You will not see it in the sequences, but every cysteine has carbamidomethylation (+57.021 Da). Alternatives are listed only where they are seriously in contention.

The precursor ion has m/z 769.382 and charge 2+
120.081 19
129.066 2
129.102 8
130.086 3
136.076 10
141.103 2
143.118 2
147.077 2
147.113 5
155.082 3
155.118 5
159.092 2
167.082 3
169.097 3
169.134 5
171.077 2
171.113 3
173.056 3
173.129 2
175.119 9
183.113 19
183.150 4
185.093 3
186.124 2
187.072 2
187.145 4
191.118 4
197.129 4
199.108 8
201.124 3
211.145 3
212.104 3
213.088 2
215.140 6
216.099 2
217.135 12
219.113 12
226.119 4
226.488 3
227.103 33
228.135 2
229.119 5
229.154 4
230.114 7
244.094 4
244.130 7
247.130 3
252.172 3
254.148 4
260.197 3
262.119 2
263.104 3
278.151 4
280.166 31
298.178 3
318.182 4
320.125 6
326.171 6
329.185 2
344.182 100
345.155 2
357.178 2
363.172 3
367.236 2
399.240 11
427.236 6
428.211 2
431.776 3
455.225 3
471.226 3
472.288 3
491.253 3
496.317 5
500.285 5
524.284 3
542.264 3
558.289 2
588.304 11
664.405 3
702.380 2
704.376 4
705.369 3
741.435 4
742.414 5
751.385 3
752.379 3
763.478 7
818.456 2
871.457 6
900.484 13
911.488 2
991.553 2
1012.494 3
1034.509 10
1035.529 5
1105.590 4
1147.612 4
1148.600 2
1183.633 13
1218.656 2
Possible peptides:
1. FDGALYELEPVER (0.90)
Mods: none
Share of listed intensity explained: 11%
Cleavages seen: 7 of 12
Neutral mass: 1536.749 Da
Peak assignments: {"immonium F": 120.081, "immonium Y": 136.076, "y1": 175.119, "b2": 263.104, "b3": 320.125, "y4": 500.285, "y6": 742.414, "y7": 871.457, "y9": 1147.612}

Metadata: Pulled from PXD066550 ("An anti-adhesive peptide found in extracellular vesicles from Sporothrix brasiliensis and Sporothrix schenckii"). The sample material stems from Sporothrix sp. The sample was digested using trypsin. Instrument and fragmentation method: Orbitrap Exploris 480, HCD.